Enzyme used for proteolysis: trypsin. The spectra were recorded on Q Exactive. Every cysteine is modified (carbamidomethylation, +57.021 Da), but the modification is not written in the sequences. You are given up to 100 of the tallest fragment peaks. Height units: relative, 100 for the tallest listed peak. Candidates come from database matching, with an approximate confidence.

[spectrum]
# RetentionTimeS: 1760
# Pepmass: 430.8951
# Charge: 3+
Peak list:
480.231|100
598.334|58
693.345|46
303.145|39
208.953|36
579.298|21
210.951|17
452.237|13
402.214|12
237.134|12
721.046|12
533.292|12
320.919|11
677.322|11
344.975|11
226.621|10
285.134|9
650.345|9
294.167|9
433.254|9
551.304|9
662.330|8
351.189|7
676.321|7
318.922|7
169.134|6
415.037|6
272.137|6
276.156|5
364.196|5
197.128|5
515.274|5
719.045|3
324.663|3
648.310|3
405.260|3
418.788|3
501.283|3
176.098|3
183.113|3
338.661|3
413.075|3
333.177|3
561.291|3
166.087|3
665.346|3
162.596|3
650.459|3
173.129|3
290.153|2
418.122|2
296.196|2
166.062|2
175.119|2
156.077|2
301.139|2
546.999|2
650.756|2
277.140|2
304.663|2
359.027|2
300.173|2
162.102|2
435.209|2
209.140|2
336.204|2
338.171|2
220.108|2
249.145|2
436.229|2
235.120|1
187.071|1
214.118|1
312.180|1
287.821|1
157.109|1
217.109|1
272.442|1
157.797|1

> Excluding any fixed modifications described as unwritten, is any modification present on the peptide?
No, none to report.

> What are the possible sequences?
RHGEVNPVVHF 0.99

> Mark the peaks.
y1 at 166.087; internal-PV-CO at 169.134; b3(2+) at 176.098; internal-GE at 187.071; internal-PV at 197.128; internal-VH-CO at 209.140; internal-VN at 214.118; internal-VH at 237.134; b2-H2O at 276.156; b2-NH3 at 277.140; y2-H2O at 285.134; b5(2+) at 290.153; b2 at 294.167; internal-PVV at 296.196; y2 at 303.145; b3-H2O at 333.177; internal-VVH at 336.204; b6-H2O(2+) at 338.171; b6-NH3(2+) at 338.661; b3 at 351.189; y3 at 402.214; internal-PVVH at 433.254; b8-H2O(2+) at 436.229; a4 at 452.237; b4 at 480.231; y4 at 501.283; a5 at 551.304; b5-H2O at 561.291; b5 at 579.298; y5 at 598.334; a6 at 665.346; b6-NH3 at 676.321; b6 at 693.345

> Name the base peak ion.
The ion b4 accounts for m/z 480.231: the first 4 residues (RHGE), charge 1+.